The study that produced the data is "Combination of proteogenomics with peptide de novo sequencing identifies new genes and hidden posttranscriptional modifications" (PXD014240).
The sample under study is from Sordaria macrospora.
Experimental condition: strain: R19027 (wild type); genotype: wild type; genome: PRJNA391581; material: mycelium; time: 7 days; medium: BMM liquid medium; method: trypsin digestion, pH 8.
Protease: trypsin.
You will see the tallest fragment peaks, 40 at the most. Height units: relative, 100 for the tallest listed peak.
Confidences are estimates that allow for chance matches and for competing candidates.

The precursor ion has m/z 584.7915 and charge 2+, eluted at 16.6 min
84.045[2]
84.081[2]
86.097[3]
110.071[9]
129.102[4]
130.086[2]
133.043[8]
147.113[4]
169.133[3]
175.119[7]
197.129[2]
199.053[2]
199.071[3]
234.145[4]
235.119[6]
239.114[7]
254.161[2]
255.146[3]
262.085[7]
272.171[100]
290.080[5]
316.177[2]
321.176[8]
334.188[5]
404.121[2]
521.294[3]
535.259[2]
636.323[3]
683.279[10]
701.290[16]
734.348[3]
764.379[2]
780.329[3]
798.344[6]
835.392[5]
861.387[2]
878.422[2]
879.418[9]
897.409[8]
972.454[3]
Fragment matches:
mz,ion
175.119,y1 +R
272.171,y2 +P
734.348,y6
835.392,y7 +T
972.454,y8 +H
535.259,y9(2+) +P
197.129,b2 +VP
334.188,b3 +H
897.409,b8
254.161,y2-H2O
255.146,y2-NH3
316.177,b3-H2O
764.379,b7-H2O
169.133,a2
235.119,internal PH
239.114,internal HT
84.045,E-H2O immonium
110.071,H immonium
Rank 1: VPHTAFEDPR
Est. probability: 0.99
Modified residues: none; Elemental formula: C52H77N15O16; Error: +1.0 ppm; Cleavages seen: 6 of 9; Taxon: Sordaria macrospora; Order not shown by the fragments: A5-D8